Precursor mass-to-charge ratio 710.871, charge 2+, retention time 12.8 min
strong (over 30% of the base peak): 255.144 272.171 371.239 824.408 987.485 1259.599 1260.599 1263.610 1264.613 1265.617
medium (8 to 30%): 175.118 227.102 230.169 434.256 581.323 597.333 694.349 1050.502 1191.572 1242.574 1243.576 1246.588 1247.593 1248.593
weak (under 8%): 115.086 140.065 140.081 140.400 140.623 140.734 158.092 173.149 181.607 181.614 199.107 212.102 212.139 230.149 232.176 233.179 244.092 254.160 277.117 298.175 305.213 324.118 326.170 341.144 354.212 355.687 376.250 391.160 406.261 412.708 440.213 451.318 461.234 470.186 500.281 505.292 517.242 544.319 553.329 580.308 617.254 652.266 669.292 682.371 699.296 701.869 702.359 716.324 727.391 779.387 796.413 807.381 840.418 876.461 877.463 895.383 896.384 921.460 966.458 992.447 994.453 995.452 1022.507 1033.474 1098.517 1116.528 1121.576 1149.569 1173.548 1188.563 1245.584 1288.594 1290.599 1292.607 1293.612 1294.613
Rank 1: [+304.2071]-EFENPEVPR
Reliability: 0.99
Mods: a TMTpro tag on the N-terminus | Matched intensity: 43% | Bonds covered: 7 of 8 | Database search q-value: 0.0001 | From protein: Double-strand-break repair protein rad21 homolog (RAD21, O60216) | Location: 419-427 | Order not shown by the fragments: E3-N4
Fragment annotation: 158.092 y1-NH3 | 175.118 y1 | 254.160 y2-H2O | 255.144 y2-NH3 | 272.171 y2 | 305.213 tag ion | 326.170 PEV internal | 341.144 ENP internal | 354.212 y3-NH3 | 371.239 y3 | 391.160 FEN internal | 406.261 a1 | 434.256 b1 | 440.213 NPEV internal | 470.186 ENPE internal | 500.281 y4 | 553.329 a2 | 580.308 y5-NH3 | 581.323 b2 | 597.333 y5 | 682.371 a3 | 694.349 y6-NH3 | 701.869 p-H2O^2 | 702.359 p-NH3^2 | 796.413 a4 | 807.381 b4-NH3 | 824.408 b4 | 840.418 y7 | 921.460 b5 | 987.485 y8 | 1022.507 a6 | 1033.474 b6-NH3 | 1050.502 b6 | 1121.576 a7 | 1149.569 b7

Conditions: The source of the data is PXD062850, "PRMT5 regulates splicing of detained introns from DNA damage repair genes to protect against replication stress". The sample was prepared from Homo sapiens. Sample conditions: material: Merkel cell carcinoma cells. Cleavage enzyme: trypsin. MS2 spectra: HCD, acquired on Orbitrap Eclipse.